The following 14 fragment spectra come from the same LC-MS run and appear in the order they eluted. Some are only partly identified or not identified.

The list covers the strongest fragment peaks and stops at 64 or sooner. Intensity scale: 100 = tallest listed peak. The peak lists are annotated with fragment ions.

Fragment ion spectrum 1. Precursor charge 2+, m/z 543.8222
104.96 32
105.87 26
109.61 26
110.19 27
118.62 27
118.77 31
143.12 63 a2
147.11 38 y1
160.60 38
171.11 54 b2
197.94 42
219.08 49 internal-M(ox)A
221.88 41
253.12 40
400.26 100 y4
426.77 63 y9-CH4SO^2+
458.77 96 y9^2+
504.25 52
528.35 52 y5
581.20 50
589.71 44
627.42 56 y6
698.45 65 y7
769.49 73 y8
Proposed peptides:
1) AVM(ox)AAVKPGVK, probability 99%
Theoretical neutral mass: 1085.6267 Da; Intensity explained: 60%; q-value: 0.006; Measured neutral mass: 1085.630 Da; Residues whose order the peaks leave open: A1-V2, P8-V10

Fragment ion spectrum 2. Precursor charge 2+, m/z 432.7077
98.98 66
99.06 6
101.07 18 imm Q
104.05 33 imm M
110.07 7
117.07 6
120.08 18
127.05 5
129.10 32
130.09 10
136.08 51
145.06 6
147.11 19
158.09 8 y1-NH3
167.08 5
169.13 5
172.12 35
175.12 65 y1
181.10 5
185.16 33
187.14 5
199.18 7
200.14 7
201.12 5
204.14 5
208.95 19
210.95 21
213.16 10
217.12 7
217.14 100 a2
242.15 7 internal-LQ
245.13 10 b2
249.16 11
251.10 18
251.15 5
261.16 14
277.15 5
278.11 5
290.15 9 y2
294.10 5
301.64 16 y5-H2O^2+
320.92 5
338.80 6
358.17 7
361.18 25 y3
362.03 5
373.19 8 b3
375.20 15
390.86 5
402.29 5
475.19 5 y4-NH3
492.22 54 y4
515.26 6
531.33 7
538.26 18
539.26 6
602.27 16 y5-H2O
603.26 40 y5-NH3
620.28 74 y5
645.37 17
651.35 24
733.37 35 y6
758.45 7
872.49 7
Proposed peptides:
1) MLQMADR, probability 99%
Theoretical neutral mass: 863.3993 Da; Intensity explained: 47%; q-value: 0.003; Measured neutral mass: 863.401 Da; Residues whose order the peaks leave open: none

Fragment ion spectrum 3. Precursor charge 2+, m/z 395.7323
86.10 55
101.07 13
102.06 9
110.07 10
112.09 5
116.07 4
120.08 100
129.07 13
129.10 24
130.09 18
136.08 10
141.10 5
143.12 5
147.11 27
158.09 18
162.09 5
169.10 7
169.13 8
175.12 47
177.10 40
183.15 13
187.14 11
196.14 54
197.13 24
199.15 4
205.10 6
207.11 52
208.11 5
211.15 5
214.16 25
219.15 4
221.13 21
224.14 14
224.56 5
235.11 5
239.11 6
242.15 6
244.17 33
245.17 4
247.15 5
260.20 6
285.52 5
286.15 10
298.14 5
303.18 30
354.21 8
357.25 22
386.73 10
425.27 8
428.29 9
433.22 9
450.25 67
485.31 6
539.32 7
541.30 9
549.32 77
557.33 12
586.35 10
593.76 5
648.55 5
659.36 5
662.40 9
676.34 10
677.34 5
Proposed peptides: no confident match
Measured neutral mass: 789.450 Da

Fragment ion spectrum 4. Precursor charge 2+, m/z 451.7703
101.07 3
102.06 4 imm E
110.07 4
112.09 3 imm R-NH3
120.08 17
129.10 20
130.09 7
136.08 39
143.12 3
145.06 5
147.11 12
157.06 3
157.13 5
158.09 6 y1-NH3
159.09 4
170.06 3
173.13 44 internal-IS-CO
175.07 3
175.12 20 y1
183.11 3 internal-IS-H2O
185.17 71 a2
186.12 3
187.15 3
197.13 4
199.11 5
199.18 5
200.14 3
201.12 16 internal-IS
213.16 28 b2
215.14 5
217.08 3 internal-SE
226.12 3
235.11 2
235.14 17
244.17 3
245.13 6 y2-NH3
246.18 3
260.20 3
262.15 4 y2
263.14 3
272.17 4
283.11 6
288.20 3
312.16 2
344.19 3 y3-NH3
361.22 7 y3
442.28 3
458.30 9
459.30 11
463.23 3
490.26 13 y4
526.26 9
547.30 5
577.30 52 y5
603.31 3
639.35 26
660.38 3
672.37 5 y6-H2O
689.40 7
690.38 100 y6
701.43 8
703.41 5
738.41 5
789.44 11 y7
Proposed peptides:
1) LVISEVSR, probability 99%
Theoretical neutral mass: 901.5233 Da; Intensity explained: 57%; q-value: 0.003; Measured neutral mass: 901.526 Da; Residues whose order the peaks leave open: none

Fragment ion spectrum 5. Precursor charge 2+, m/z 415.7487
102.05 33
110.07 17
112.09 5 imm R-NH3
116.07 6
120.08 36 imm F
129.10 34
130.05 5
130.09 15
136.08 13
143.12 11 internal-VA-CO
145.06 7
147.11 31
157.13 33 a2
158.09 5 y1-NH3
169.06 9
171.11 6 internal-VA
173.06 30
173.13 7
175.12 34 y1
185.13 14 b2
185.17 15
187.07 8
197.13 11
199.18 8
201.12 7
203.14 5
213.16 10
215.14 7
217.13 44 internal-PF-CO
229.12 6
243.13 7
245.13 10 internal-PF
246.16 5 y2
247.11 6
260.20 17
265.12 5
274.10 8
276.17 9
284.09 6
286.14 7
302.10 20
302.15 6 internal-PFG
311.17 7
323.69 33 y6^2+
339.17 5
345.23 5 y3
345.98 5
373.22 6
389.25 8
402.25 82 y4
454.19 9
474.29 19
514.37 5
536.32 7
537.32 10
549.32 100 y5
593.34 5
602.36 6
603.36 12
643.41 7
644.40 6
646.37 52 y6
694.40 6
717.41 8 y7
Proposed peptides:
1) LAPFGVAR, probability 98%
Theoretical neutral mass: 829.4810 Da; Intensity explained: 50%; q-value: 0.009; Measured neutral mass: 829.483 Da; Residues whose order the peaks leave open: none

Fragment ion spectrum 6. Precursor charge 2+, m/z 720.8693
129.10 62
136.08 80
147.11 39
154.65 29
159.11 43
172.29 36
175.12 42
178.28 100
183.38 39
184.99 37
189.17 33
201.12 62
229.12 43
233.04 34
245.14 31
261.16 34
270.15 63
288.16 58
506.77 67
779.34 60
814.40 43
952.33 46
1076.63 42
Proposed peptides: no reliable match
Measured neutral mass: 1439.724 Da

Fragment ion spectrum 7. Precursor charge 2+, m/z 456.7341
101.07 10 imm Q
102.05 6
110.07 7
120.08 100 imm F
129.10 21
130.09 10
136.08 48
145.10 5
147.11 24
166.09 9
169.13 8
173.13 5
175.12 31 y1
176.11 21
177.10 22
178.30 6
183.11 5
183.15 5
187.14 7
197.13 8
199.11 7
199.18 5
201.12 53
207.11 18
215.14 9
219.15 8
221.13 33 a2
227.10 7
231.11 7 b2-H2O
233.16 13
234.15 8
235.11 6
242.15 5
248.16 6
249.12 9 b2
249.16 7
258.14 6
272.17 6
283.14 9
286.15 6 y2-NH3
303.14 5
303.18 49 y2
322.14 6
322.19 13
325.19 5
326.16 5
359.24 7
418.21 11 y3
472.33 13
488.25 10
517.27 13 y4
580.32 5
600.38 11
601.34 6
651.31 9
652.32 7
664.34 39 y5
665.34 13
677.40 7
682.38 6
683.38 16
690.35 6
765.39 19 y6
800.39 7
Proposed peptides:
1) FTFVDQR, probability 95%
Theoretical neutral mass: 911.4501 Da; Intensity explained: 38%; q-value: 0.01; Measured neutral mass: 911.454 Da; Residues whose order the peaks leave open: none

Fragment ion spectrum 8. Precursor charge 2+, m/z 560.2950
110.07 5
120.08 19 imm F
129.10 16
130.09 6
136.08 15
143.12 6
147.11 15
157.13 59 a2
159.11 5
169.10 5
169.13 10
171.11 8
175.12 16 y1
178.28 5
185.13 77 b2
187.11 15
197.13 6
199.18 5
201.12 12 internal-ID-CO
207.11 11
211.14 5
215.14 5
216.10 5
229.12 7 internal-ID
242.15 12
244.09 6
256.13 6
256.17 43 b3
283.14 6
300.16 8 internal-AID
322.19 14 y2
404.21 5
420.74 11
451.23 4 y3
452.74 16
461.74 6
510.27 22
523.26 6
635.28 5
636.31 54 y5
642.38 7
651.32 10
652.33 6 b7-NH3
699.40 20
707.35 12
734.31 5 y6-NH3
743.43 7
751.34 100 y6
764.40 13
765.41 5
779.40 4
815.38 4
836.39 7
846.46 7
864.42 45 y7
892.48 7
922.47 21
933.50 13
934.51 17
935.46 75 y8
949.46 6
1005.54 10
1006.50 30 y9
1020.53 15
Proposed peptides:
1) LAAIDGQEFR, probability 99%
Theoretical neutral mass: 1118.5720 Da; Intensity explained: 57%; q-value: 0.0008; Measured neutral mass: 1118.575 Da; Residues whose order the peaks leave open: G6-Q7

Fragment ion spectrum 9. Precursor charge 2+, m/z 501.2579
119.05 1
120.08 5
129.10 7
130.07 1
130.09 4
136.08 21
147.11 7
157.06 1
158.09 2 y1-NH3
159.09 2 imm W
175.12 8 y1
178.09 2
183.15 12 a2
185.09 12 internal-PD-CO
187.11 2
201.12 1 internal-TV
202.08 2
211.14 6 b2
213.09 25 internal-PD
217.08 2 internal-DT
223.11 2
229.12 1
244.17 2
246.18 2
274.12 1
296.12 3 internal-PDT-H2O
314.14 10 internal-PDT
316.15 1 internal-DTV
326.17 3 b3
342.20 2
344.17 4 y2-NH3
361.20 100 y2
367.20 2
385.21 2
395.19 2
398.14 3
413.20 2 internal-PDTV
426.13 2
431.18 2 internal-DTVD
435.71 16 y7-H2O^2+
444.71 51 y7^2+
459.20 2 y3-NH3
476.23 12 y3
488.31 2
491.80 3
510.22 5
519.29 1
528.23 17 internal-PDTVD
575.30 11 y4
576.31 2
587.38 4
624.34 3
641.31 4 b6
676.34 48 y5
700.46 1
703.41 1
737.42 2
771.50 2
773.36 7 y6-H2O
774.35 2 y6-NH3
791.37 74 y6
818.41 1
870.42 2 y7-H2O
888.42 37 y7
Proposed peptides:
1) IPDTVDWR, probability 50%
2) LPDTVDWR, probability 50%
Measured neutral mass: 1000.501 Da

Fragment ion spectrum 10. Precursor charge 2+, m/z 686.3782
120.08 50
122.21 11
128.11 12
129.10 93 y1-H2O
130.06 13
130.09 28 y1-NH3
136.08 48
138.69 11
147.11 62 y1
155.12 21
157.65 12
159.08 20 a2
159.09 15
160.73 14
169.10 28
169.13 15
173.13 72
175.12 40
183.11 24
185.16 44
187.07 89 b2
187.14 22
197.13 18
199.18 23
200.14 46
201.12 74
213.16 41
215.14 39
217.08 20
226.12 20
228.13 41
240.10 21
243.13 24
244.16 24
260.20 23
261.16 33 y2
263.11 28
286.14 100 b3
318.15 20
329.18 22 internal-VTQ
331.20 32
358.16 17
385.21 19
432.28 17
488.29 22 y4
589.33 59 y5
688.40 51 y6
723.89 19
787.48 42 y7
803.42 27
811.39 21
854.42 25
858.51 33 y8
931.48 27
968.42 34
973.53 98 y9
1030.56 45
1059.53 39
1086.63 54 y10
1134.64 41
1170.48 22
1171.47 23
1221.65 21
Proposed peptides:
1) GEVLDAVVTQVNK, probability 99%
Theoretical neutral mass: 1370.7405 Da; Intensity explained: 37%; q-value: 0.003; Measured neutral mass: 1370.742 Da; Residues whose order the peaks leave open: G1-E2, Q10-V11

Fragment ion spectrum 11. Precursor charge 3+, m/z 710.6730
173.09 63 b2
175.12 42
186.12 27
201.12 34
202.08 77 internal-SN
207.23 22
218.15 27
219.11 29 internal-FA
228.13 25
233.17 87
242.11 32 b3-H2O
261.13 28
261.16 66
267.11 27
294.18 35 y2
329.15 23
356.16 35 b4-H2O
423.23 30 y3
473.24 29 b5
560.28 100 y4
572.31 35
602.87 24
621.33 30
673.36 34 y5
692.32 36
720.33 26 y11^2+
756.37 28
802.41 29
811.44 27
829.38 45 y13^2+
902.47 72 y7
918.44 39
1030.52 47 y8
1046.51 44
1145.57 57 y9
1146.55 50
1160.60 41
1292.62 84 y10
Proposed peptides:
1) ATSNVFAM(ox)FDQTQIHEFK, probability 99%
Theoretical neutral mass: 2128.9888 Da; Intensity explained: 50%; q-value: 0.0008; Measured neutral mass: 2128.997 Da; Residues whose order the peaks leave open: A1-T2, S3-V5, F6-A7, T12-Q13, F17-K18

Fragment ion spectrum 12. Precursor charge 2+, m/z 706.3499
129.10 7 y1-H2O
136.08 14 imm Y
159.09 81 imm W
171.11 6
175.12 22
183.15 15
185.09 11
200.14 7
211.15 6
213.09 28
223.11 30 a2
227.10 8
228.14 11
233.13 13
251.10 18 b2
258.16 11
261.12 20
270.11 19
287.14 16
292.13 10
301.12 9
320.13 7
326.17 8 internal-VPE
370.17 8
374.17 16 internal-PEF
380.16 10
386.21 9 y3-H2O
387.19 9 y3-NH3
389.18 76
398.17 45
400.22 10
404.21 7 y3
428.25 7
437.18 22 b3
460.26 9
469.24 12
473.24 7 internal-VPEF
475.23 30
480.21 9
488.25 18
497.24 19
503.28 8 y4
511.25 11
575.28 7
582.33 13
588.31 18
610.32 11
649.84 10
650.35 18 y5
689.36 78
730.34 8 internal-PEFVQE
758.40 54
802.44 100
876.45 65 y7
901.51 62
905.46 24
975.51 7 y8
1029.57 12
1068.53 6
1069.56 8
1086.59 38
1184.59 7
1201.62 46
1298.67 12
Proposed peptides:
1) SYWVPEFVQEK, probability 99%
Theoretical neutral mass: 1410.6820 Da; Intensity explained: 25%; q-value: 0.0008; Measured neutral mass: 1410.685 Da; Residues whose order the peaks leave open: S1-Y2, P5-E6, Q9-K11

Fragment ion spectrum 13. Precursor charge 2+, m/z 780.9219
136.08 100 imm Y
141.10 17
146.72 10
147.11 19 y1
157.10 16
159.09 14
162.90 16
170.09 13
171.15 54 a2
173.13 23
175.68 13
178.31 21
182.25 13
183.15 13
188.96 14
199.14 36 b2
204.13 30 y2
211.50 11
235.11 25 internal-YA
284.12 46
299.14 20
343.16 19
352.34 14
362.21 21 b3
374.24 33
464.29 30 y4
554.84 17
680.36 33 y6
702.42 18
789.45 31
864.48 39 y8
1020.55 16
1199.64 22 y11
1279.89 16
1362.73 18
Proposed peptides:
1) VVYATYALSEFLGK, probability 99%
Theoretical neutral mass: 1559.8235 Da; Intensity explained: 48%; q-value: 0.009; Measured neutral mass: 1559.829 Da; Residues whose order the peaks leave open: A4-Y6, A7-L8, S9-E10, F11-L12

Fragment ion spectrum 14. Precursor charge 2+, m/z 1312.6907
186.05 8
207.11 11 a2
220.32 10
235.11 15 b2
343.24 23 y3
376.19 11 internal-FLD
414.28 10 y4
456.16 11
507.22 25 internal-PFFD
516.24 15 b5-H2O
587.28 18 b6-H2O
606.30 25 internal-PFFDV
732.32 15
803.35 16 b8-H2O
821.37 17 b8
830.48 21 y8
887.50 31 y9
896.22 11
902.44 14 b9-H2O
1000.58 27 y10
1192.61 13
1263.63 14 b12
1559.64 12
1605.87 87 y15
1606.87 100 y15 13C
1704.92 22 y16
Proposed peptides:
1) SFLDAASEVVPFFDVLGPTAFAPVK, probability 90%
Theoretical neutral mass: 2623.3574 Da; Intensity explained: 86%; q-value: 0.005; Measured neutral mass: 2623.367 Da; Residues whose order the peaks leave open: S1-F2, L3-E8, P11-F12, F13-V15, P18-F21, P23-K25

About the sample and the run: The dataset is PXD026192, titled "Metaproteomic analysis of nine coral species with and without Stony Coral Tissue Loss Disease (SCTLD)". Sample details: organism: Pseudodiploria strigosa; material: coral nubbin (tissue with skeleton). Digestion of the proteins employed trypsin. Spectrometer: Orbitrap Fusion Lumos.